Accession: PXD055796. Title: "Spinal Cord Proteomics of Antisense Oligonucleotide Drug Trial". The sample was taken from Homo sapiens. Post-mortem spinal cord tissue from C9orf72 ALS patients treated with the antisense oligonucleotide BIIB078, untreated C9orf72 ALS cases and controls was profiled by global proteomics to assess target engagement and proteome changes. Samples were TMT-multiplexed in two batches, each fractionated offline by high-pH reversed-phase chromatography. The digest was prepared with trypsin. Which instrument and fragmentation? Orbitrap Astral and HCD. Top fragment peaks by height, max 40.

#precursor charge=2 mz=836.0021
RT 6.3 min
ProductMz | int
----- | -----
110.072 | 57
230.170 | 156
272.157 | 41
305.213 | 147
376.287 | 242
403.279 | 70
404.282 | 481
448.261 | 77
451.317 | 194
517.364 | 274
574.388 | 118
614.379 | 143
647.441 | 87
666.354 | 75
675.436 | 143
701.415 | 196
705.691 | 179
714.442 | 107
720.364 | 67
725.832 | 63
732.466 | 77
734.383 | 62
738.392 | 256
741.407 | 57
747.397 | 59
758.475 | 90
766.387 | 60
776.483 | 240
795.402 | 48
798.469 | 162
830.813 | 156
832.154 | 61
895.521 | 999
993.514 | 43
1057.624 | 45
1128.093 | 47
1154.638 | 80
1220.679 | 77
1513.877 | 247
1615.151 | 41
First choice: (+304.21)-VLGTTPPSYK(+304.21)
Chance of being right: 99%
Modifications: a TMTpro tag on the N-terminus and a TMTpro tag on K10 | Monoisotopic mass: 1669.9900 Da | Precursor error: -0.2 ppm | Matched intensity: 65% | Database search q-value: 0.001 | Residues whose order the peaks leave open: none
Marked peaks: 305.213 is intact tag | 376.287 is a1+ | 404.282 is b1+ | 448.261 is y5++ | 451.317 is y1+ | 517.364 is b2+ | 574.388 is b3+ | 614.379 is y2+ | 647.441 is a4+ | 675.436 is b4+ | 701.415 is y3+ | 758.475 is b5-H2O+ | 776.483 is b5+ | 798.469 is y4+ | 895.521 is y5+ | 1057.624 is b8+ | 1154.638 is y8+ | 1220.679 is b9+